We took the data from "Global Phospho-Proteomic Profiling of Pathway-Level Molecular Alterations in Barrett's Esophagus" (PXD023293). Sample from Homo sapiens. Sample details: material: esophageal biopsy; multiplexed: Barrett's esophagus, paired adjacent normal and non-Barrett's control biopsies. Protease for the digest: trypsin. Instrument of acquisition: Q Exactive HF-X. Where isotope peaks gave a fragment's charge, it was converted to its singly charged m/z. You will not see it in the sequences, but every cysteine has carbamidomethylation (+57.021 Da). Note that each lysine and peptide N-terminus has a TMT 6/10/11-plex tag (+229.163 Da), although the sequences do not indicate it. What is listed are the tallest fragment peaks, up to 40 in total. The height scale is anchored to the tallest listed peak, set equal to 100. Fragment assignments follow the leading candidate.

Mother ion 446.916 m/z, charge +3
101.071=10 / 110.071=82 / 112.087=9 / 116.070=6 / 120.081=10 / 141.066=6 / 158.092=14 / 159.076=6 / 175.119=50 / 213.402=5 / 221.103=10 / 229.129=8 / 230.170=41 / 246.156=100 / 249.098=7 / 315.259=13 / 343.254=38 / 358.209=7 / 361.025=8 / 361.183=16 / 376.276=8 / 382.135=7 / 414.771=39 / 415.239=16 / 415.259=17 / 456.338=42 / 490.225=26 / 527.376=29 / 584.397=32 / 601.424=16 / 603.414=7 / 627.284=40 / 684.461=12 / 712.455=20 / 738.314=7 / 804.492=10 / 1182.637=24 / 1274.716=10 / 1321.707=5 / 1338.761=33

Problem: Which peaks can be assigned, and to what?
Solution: 101.071 (Imm-Q), 110.071 (Imm-H), 112.087 (Imm-R-NH3), 158.092 (y1-NH3+), 175.119 (y1+), 229.129 (y2-NH3+), 230.170 (whole tag), 246.156 (y2+), 315.259 (a1+), 343.254 (b1+), 361.183 (y3+), 382.135 (internal-HED), 456.338 (b2+), 490.225 (y4+), 527.376 (b3+), 584.397 (b4+), 627.284 (y5+), 684.461 (a5+), 712.455 (b5+), 738.314 (y6-NH3+)

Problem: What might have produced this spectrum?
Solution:
1. ILAGQHEDAR [0.99]

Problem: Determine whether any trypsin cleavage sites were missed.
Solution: Missed cleavages: none.

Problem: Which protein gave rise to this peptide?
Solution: Protein Shroom3 (SHROOM3, Q8TF72), residues 1883 to 1892.